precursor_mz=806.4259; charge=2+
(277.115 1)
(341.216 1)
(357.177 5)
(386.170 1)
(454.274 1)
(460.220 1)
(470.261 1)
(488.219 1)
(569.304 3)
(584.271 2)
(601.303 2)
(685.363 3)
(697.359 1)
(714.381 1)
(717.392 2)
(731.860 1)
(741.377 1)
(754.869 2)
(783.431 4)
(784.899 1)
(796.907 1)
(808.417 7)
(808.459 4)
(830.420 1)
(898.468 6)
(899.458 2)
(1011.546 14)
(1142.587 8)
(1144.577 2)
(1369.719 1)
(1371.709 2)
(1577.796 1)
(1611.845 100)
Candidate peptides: {"LENLMLDK[hydroxyisobutyryl]DGHIK": "fairly high, 90%"}
Modifications: hydroxyisobutyrylation on K8
Molecular formula: C70H118N18O23S
Calculated mass: 1610.8338 Da
Intensity explained: 83%
Bonds covered: 8 of 12
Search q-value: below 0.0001
Order not shown by the fragments: L1-E2, G10-K13
Marked peaks: 357.177: b3 | 454.274: y4 | 470.261: b4 | 488.219: int ENLM | 569.304: y5 | 584.271: b5-NH3 | 601.303: b5 | 685.363: y11^2 | 697.359: b6-NH3 | 714.381: b6 | 741.377: y12-NH3^2 | 783.431: y6 | 898.468: y7 | 1011.546: y8 | 1142.587: y9 | 1369.719: y11 | 1611.845: parent

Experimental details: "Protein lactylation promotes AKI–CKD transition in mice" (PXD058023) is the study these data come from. The biological material was derived from Mus musculus. Conditions of this sample: material: kidney. The protease here was trypsin. Note that the instrument was timsTOF Pro. Peaks come from MaxQuant's processed lists, in which most multiply charged fragments are given as 1+.